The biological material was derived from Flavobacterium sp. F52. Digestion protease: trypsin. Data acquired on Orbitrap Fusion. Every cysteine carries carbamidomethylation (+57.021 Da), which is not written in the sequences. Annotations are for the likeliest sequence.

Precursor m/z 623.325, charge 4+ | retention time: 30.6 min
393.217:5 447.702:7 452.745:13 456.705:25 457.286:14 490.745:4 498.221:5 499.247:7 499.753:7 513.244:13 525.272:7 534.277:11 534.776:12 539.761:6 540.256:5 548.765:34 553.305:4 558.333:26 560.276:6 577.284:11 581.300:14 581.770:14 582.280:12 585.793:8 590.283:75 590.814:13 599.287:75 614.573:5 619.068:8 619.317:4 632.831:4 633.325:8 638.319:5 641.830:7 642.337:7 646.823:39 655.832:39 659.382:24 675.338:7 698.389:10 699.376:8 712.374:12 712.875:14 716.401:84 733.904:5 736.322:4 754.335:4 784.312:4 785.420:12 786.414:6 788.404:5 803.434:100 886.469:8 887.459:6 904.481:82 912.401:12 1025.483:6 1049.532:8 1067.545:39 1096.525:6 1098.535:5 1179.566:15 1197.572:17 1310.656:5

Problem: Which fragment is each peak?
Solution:
393.22,y8-H2O(2+)
447.70,b8-H2O(2+)
452.75,y9(2+)
456.71,b8(2+)
457.29,y4
513.24,b9(2+)
525.27,y10-H2O(2+)
534.28,y10(2+)
534.78,y10(2+) isotope
539.76,b10-H2O(2+)
540.26,b10-NH3(2+)
548.77,b10(2+)
553.31,a5
558.33,y5
581.30,b5
590.28,b11-H2O(2+)
590.81,y11(2+)
599.29,b11(2+)
619.07,precursor-NH3(4+)
619.32,precursor-NH3(4+) isotope
646.82,b12-H2O(2+)
655.83,b12(2+)
659.38,y6
698.39,y7-H2O
699.38,y7-NH3
712.37,b13(2+)
712.88,b13(2+) isotope
716.40,y7
785.42,y8-H2O
786.41,y8-NH3
803.43,y8
886.47,y9-H2O
887.46,y9-NH3
904.48,y9
912.40,b8
1025.48,b9
1049.53,y10-H2O
1067.55,y10
1096.53,b10
1179.57,b11-H2O
1197.57,b11
1310.66,b12

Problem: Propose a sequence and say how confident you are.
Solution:
#1 KDSIHTDDLATIIYTSGTTGRPK - 99%

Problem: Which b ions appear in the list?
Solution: b5, b8, b9, b10, b11, b12 and b13.

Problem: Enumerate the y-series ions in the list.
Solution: y4, y5, y6, y7, y8, y9, y10 and y11.